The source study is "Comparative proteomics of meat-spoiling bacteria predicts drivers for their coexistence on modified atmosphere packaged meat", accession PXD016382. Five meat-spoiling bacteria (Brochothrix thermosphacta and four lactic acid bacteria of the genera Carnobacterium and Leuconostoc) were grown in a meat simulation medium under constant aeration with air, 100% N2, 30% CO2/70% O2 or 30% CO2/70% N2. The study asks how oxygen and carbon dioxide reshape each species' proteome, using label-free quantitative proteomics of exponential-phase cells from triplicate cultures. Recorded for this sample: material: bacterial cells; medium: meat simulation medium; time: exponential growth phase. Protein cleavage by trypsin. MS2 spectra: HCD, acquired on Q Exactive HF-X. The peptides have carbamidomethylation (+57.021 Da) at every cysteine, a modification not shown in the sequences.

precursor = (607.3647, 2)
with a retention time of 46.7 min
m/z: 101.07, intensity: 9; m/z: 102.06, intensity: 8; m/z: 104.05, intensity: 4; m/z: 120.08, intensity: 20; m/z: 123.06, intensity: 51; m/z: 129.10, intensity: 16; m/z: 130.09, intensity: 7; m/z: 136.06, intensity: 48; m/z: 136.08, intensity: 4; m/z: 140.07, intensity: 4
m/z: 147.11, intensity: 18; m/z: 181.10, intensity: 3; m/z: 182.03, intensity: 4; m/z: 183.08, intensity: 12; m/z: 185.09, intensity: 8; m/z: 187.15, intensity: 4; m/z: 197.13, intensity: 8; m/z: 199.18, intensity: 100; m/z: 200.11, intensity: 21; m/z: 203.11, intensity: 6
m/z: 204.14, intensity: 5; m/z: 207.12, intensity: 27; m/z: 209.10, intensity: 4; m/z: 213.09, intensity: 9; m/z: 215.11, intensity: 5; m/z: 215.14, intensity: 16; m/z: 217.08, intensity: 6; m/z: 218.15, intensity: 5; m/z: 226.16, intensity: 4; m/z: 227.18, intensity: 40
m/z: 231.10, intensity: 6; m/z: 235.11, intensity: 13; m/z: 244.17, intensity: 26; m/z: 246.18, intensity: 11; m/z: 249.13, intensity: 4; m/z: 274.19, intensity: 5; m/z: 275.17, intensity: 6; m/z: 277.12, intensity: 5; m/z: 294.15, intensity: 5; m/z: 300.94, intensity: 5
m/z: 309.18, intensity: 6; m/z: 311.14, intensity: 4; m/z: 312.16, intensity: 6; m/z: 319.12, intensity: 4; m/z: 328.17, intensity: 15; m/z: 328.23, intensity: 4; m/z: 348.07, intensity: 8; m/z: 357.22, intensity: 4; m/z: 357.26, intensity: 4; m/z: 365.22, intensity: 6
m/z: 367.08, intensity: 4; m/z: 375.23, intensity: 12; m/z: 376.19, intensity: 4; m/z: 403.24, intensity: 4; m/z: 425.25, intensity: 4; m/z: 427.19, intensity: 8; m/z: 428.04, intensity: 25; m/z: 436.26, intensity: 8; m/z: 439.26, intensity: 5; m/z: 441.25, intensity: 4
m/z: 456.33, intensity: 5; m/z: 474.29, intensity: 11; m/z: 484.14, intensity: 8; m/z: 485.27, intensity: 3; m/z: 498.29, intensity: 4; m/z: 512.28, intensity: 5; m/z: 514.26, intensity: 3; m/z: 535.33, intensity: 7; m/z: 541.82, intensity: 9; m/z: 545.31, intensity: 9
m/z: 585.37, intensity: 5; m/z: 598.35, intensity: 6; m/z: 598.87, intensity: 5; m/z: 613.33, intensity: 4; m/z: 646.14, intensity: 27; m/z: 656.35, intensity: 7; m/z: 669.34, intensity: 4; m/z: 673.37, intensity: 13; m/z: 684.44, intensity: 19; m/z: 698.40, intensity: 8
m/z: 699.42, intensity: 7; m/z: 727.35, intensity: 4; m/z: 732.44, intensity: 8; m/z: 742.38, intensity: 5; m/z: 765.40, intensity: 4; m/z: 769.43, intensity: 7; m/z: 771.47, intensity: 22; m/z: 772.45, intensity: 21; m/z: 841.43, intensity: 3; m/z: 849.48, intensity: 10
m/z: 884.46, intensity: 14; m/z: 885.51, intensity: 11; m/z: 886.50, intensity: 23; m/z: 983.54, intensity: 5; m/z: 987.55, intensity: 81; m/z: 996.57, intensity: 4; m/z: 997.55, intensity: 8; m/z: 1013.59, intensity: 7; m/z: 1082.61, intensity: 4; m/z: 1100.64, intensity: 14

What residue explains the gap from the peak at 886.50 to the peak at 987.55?
The gap amounts to 101.05; the matching residue is threonine (T) at residue mass 101.05.

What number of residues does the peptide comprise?
11 amino acid residues.

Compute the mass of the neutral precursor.
The m/z less the proton mass (1.00728), all multiplied by 2, is 1212.715 Da.

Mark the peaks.
ion	m/z
a2+	199.18
y9+	987.55
b2+	227.18
y8+	886.50
y7+	771.47
y6+	684.44
y1+	147.11
y1-H2O+	129.10
y10+	1100.64
y3+	375.23
y2+	246.18
y10-H2O++	541.82
Imm-E	102.06
y1-NH3+	130.09
parent-H2O++	598.35
int. PIVE	439.26
b5-H2O+	512.28
b4-H2O+	425.25
y3-H2O+	357.22
b3+	328.23
y9-H2O++	485.27

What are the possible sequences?
ILTDSPIVEVK
Certainty: 99%

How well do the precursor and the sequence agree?
Theoretical m/z 607.3556; mass error +15.1 ppm.

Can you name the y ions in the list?
y1, y2, y3, y6, y7, y8, y9 and y10.

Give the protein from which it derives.
NADH:ubiquinone reductase (non-electrogenic) (CKN69_03465, A0A2R7ZTK3, Carnobacterium divergens), residues 231 to 241 (not unique: other genes encoding it, 1).